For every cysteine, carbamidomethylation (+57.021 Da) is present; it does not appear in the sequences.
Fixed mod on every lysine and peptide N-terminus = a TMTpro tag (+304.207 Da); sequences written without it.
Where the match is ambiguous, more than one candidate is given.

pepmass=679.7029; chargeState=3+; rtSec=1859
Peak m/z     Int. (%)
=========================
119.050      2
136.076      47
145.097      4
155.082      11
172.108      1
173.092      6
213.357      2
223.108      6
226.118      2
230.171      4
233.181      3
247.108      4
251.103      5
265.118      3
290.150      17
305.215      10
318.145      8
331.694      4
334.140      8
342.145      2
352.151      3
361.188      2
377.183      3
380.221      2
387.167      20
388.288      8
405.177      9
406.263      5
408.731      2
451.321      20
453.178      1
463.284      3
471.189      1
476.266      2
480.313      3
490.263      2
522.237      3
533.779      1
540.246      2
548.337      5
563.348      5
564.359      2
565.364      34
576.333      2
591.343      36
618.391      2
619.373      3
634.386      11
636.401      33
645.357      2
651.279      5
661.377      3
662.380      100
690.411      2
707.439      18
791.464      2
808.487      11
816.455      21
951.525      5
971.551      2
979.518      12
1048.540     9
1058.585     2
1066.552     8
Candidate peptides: {"TGQAPGYSYTAANK": 0.99}
Chemical formula: C78[13C]14H143N19[15N]4O28 | Calculated monoisotopic mass: 2036.0824 Da | Precursor mass error: +2.2 ppm | Bond coverage: 12 of 13 | Protein's organism: Homo sapiens | Neutral mass: 2036.087 Da | Residues whose order the peaks leave open: P5-G6
Marked peaks:
136.08  imm(Y)
145.10  int TA-CO
155.08  int PG
173.09  int TA
223.11  int YS-CO
226.12  int APG
247.11  int YT-H2O
251.10  int YS
265.12  int YT
305.22  cleaved tag
318.15  int PGY
334.14  int SYT-H2O
352.15  int SYT
405.18  int PGYS
406.26  b1
451.32  y1
463.28  b2
471.19  int GYSY
548.34  y2-NH3
563.35  a3
565.36  y2
591.34  b3
618.39  y3-H2O
619.37  y3-NH3
634.39  a4
636.40  y3
645.36  b4-NH3
662.38  b4
690.41  y4-NH3
707.44  y4
791.46  y5-NH3
808.49  y5
816.46  b6
951.53  a7
971.55  y6
979.52  b7
1048.54  b8-H2O
1058.59  y7
1066.55  b8

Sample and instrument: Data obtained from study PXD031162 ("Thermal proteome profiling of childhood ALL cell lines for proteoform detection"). organism=Homo sapiens. Protease used: trypsin. MS instrument: Q Exactive HF | fragmentation: HCD.